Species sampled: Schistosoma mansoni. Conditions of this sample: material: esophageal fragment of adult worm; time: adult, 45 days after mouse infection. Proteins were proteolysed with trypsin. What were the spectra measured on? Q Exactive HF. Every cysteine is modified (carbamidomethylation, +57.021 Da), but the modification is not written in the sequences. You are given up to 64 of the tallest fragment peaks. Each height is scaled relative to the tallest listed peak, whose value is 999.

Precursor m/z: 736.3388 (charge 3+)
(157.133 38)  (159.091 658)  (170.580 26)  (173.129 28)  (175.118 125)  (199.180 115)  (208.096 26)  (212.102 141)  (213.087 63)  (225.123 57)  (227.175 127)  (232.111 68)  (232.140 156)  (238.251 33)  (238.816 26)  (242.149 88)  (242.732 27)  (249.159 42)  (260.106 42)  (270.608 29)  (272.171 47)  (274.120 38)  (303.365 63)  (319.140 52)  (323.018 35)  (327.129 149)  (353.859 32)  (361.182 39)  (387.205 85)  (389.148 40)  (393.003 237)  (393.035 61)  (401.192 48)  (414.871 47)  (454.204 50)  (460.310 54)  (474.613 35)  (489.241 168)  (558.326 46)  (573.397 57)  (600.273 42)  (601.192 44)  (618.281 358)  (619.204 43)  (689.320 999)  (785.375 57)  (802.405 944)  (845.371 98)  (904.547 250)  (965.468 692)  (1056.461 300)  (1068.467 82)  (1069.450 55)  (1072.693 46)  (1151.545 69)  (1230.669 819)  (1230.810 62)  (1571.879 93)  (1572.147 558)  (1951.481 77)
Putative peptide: ILCVEDDPNWYLAEQEGR
Probability correct: 99%
Modifications: only the fixed ones | Formula: C96H143N25O33S | Precursor mass error: -2.5 ppm | Explained intensity: 62% | Bond coverage: 12 of 17 | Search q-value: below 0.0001
Interpreted peaks:
159.091 W immonium
175.118 y1
199.180 a2
212.102 int PN
213.087 int DP
227.175 b2
232.111 int CV-CO
232.140 y2
260.106 int CV
274.120 int LC
327.129 int DPN
361.182 y3
387.205 b3
389.148 int CVE
489.241 y4
600.273 y5-H2O
618.281 y5
689.320 y6
785.375 y7-NH3
802.405 y7
845.371 b7
965.468 y8
1056.461 b9
1151.545 y9
Probably mixed in: IQPDNPSFILSLK [z=2] - b2 242.149, y4 460.310, y5 573.397, y8 904.547, y11 1230.669